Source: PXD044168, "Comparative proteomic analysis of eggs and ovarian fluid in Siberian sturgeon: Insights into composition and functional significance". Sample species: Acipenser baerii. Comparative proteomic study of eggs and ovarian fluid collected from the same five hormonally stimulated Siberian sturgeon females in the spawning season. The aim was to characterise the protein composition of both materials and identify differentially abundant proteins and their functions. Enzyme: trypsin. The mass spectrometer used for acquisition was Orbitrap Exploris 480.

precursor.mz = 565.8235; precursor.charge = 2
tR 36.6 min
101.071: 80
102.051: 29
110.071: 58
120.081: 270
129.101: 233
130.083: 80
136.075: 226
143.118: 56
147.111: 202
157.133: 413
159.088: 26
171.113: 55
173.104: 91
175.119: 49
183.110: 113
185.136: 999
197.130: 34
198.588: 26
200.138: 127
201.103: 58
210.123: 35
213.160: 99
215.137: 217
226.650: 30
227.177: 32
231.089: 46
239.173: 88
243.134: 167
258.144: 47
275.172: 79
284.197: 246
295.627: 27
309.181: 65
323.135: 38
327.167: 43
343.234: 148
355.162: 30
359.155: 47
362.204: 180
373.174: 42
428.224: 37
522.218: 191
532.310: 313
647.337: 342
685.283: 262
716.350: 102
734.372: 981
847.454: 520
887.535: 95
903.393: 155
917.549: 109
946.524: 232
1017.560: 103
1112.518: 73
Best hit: LAVLSN(+0.98)GLSQK
How sure: 99%
Modifications: deamidation on N6; Error: -1.6 ppm; Backbone bonds with an ion: 9 of 10; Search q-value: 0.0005; Precursor neutral mass: 1129.632 Da; Order taken from the database: G7-L8
Fragment assignments:
mz,ion
147.11,y1
275.17,y2
362.20,y3
532.31,y5
647.34,y6
734.37,y7
847.45,y8
946.52,y9
1017.56,y10
284.20,b3
129.10,y1-H2O
258.14,y2-NH3
157.13,a2
143.12,internal AV-CO
171.11,internal AV
213.16,internal VL
373.17,internal LSN(+0.98)G
101.07,imm(Q)